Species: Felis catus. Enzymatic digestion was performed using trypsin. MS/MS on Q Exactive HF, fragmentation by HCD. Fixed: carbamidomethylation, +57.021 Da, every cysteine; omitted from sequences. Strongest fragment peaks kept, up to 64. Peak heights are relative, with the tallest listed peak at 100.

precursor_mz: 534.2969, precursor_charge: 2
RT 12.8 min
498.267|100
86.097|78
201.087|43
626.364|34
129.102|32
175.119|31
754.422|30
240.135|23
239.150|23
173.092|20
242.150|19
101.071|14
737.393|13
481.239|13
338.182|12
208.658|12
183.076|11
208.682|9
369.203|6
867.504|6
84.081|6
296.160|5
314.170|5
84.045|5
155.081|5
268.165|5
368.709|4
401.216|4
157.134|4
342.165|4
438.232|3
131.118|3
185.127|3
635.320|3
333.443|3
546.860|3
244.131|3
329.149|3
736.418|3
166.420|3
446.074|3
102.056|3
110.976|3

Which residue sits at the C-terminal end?
R (arginine).

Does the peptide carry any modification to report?
The answer is no.

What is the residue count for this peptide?
The peptide is 9 residues long.

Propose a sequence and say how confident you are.
EAIQKPPER [very strong, 99%]

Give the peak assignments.
imm(E-H2O) 84.045; imm(K-NH3) 84.081; imm(L/I) 86.097; imm(Q) 101.071; a_1 102.056; int AI-CO 157.134; a_2 173.092; y_1 175.119; b_2-H2O 183.076; int AI 185.127; b_2 201.087; int IQ 242.150; b_3-H2O 296.160; b_3 314.170; y_6-H2O++ 368.709; y_6-NH3++ 369.203; y_3 401.216; b_8-H2O++ 438.232; y_4-NH3 481.239; y_4 498.267; y_5 626.364; y_6-H2O 736.418; y_6-NH3 737.393; y_6 754.422; y_7 867.504